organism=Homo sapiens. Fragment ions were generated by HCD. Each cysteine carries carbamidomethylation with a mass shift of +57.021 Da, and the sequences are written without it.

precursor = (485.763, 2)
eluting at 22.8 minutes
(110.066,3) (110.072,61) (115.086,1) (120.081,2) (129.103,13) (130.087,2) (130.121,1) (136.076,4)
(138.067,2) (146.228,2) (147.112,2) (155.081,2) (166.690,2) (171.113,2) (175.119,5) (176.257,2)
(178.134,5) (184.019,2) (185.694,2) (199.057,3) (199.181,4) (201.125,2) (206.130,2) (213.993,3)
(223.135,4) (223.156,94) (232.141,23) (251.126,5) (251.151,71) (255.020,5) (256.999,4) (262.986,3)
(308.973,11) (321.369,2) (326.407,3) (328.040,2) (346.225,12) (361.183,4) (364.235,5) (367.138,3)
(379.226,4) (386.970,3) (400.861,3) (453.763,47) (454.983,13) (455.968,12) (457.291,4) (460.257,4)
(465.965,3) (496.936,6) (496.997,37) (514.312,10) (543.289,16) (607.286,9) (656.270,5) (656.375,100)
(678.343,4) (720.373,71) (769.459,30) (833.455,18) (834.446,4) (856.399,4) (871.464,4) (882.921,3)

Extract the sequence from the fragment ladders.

The neutral mass is 969.511 Da for the 2+ precursor at m/z 485.763.

y ions in order from the C-terminus, measured from water plus a proton (19.018):
y1 175.119: +156.101 = R
y2 232.141: +57.022 = G
y3 361.183: +129.042 = E
y4 460.257: +99.074 = V
y5 607.286: +147.029 = M(+15.99)
y6 720.373: +113.087 = L/I
y7 833.455: +113.082 = L/I
Mass difference, last y ion to MH+: 137.06 = H

b ladder (N-terminus first), start = proton (1.007):
b2 251.151: +250.144 = a gap that fits H + L/I (order open)
b3 364.235: +113.084 = L/I

The spectrum matches HIIM(ox)VEGR, whose calculated mass is 969.507 Da. These steps cannot tell L from I.

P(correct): 99%
Ion assignments: immonium H 110.072, y1 175.119, a2 223.156, y2 232.141, b2 251.151, b3-H2O 346.225, y3 361.183, b3 364.235, parent-CH4SO++ 453.763, y4 460.257, y5-CH4SO 543.289, y5 607.286, y6-CH4SO 656.375, y6 720.373, y7-CH4SO 769.459, y7 833.455